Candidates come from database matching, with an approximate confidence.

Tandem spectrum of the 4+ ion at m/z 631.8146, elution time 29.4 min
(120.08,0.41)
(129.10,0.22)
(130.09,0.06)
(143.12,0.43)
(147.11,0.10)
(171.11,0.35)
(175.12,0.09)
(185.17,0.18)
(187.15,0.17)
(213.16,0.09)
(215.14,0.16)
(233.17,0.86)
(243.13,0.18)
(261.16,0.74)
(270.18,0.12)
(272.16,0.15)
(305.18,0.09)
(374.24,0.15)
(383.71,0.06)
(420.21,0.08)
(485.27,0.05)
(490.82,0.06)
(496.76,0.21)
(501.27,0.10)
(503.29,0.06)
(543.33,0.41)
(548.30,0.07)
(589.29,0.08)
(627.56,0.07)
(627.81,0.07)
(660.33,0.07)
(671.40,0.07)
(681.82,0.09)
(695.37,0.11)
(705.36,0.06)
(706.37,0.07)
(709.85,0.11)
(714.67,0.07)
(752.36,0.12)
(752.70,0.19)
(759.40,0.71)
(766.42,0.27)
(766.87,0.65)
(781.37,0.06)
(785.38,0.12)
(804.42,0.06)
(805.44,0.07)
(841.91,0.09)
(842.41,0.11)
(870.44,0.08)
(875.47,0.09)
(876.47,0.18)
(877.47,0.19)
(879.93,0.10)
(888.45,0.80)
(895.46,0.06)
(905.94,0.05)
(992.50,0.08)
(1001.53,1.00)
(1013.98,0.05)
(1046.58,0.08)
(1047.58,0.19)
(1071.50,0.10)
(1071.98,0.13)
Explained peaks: nothing assigned
Ranked matches: none found

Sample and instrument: Conditions of this sample: material: cells; genotype: wild type; treatment: electron donor: methanol; dose: 20 mM; medium: sulfate basal medium with cobalt and vitamin B12; time: mid-exponential phase. The digesting enzyme was trypsin. Instrument = Orbitrap Exploris 480; fragmentation = HCD.